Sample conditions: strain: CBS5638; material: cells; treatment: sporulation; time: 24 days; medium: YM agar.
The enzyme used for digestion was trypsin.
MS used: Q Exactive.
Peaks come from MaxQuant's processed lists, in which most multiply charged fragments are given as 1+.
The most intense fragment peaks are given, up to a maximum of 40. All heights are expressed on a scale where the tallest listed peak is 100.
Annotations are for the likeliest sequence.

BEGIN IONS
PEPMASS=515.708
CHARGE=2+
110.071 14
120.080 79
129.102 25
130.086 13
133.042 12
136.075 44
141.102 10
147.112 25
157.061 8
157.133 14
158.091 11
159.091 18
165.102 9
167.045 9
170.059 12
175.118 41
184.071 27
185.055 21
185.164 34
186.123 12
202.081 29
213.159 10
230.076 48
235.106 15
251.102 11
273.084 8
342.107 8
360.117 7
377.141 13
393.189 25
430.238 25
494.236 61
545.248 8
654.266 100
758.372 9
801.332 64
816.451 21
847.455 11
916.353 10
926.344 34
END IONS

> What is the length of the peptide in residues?
It contains 8 residues.

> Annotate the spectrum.
120.08 [imm F] | 133.04 [imm C(cam)] | 158.09 [y1-NH3] | 175.12 [y1] | 202.08 [a2] | 230.08 [b2] | 360.12 [b3-NH3] | 377.14 [b3] | 393.19 [y3] | 494.24 [y4] | 654.27 [y5] | 801.33 [y6] | 916.35 [y7]

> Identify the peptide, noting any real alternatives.
NDFC[Carbamidomethyl]TSMR
Chance of being right: 0.99
Not ruled out: none close

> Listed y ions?
y1, y3, y4, y5, y6 and y7.

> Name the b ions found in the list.
b2 and b3.

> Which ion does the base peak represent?
The peak at m/z 654.266 belongs to y5, i.e. the last 5 residues (CTSMR), charge 1+.